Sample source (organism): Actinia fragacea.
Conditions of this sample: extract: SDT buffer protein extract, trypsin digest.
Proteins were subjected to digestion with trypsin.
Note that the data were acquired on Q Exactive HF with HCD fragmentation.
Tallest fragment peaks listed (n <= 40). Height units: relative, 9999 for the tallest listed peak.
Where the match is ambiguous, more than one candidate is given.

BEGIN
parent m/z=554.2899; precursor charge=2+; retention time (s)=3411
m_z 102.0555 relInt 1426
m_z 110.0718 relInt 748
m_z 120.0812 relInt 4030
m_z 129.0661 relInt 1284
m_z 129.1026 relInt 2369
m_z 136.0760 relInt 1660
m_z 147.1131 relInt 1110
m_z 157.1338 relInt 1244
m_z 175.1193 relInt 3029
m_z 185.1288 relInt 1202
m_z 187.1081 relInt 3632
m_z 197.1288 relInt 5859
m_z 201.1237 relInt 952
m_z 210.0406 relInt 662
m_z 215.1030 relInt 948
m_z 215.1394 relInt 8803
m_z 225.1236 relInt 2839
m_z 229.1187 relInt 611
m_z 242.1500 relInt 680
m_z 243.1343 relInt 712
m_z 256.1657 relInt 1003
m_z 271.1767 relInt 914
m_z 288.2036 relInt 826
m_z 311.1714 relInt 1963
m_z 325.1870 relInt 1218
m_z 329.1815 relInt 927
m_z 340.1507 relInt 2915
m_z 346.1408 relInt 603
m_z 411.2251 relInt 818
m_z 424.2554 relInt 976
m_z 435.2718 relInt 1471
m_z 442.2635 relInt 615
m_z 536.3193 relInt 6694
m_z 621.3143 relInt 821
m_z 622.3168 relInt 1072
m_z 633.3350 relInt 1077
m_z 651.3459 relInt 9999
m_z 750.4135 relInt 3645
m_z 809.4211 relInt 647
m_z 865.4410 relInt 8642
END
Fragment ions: 175.1193 -> y1 +R, 288.2036 -> y2 +I, 435.2718 -> y3 +F, 536.3193 -> y4 +T, 651.3459 -> y5 +D, 750.4135 -> y6 +V, 865.4410 -> y7 +D, 243.1343 -> b2 +EI, 271.1767 -> y2-NH3, 633.3350 -> y5-H2O, 225.1236 -> b2-H2O, 340.1507 -> b3-H2O, 102.0555 -> a1, 215.1394 -> a2, 187.1081 -> internal DV-CO, 201.1237 -> internal ID-CO, 215.1030 -> internal DV, 229.1187 -> internal ID, 120.0812 -> F immonium
Putative IDs:
1) EIDVDTFIR: 99%
Modified residues: none
Molecular formula: C49H78N12O17
Theoretical neutral mass: 1106.5608 Da
Mass error: +4.0 ppm
Explained intensity: 70%
Bonds covered: 7 of 8
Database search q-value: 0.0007
Observed mass: 1106.565 Da